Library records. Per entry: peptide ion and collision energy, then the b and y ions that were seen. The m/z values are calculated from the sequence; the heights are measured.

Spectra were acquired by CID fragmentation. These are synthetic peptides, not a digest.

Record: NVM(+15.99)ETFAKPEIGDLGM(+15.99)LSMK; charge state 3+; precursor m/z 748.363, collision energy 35
361.154/3 b_3,
365.185/3 y_3,
455.722/2 y_8(2+),
469.226/1 b_8(2+),
478.269/2 y_4,
484.233/1 y_9(2+),
490.197/4 b_4,
540.775/4 y_10(2+),
582.274/4 b_10(2+),
591.244/7 b_5,
605.296/2 y_11(2+),
625.305/6 y_5,
638.816/5 b_11(2+),
653.823/35 y_12(2+),
667.326/10 b_12(2+),
682.326/27 y_6,
717.870/22 y_13(2+),
724.840/18 b_13(2+),
738.313/9 b_6,
753.389/2 y_14(2+),
781.382/8 b_14(2+),
795.410/9 y_7,
809.350/10 b_7,
826.923/16 y_15(2+),
877.447/29 y_16(2+),
883.410/5 b_16(2+),
910.437/8 y_8,
937.445/5 b_8,
939.952/8 b_17(2+),
941.968/34 y_17(2+),
967.459/17 y_9,
983.468/13 b_18(2+),
1015.486/100 y_18(2+),
1048.989/4 b_19(2+),
1080.543/3 y_10,
1163.540/3 b_10,
1276.624/2 b_11,
1306.638/4 y_12

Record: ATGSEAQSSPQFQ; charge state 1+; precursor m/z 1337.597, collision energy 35
422.203/2 y_3,
446.188/2 b_5,
519.256/93 y_4,
606.288/36 y_5,
645.284/10 b_7,
693.320/7 y_6,
732.316/8 b_8,
819.348/45 b_9,
1044.459/22 b_11,
1191.528/100 b_12,
1266.560/3 y_12

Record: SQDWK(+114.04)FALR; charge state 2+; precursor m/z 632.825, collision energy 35
216.098/18 b_2,
253.658/1 y_4(2+),
288.203/24 y_2,
331.125/26 b_3,
359.240/39 y_3,
374.727/5 y_5(2+),
380.175/1 b_5(2+),
453.709/1 b_6(2+),
467.767/27 y_6(2+),
489.227/18 b_7(2+),
506.309/100 y_4,
517.204/21 b_4,
525.280/32 y_7(2+),
545.769/2 b_8(2+),
589.309/12 y_8(2+),
748.446/62 y_5,
759.342/38 b_5,
906.410/20 b_6,
934.526/43 y_6,
977.448/18 b_7,
1049.553/86 y_7,
1090.532/22 b_8

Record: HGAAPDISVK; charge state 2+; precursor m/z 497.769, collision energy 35
147.113/5 y_1,
195.088/28 b_2,
246.181/8 y_2,
266.125/15 b_3,
331.666/1 b_7(2+),
333.213/9 y_3,
337.162/30 b_4,
365.211/1 y_7(2+),
375.182/7 b_8(2+),
424.717/3 b_9(2+),
429.240/6 y_9(2+),
434.215/10 b_5,
446.297/100 y_4,
549.242/85 b_6,
561.324/2 y_5,
658.377/29 y_6,
662.326/11 b_7,
729.414/29 y_7,
749.358/14 b_8,
800.451/39 y_8,
848.426/23 b_9,
857.473/69 y_9

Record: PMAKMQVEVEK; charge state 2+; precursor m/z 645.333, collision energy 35
229.101/16 b_2,
276.155/18 y_2,
300.138/22 b_3,
375.224/18 y_3,
428.233/20 b_4,
458.225/4 b_8(2+),
495.768/8 y_8(2+),
504.266/18 y_4,
507.759/8 b_9(2+),
531.287/53 y_9(2+),
559.273/16 b_5,
572.280/10 b_10(2+),
596.807/39 y_10(2+),
603.335/31 y_5,
687.332/12 b_6,
731.393/31 y_6,
786.400/22 b_7,
862.434/100 y_7,
915.443/24 b_8,
990.529/35 y_8,
1014.511/33 b_9,
1061.566/69 y_9,
1143.554/33 b_10,
1192.606/6 y_10

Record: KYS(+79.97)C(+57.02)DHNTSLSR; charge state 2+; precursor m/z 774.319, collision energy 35
262.151/5 y_2,
292.166/11 b_2,
375.235/7 y_3,
407.712/2 y_7(2+),
459.164/2 b_3,
462.267/12 y_4,
545.241/10 y_9(2+),
563.315/14 y_5,
619.195/3 b_4,
628.740/14 y_10(2+),
643.747/3 b_10(2+),
677.358/18 y_6,
687.263/4 b_11(2+),
710.272/37 y_11(2+),
734.221/79 b_5,
814.417/100 y_7,
871.280/4 b_6,
929.444/8 y_8,
985.323/7 b_7,
1086.371/4 b_8,
1089.474/32 y_9,
1173.403/2 b_9,
1256.473/7 y_10,
1286.487/3 b_10,
1373.519/3 b_11,
1419.536/3 y_11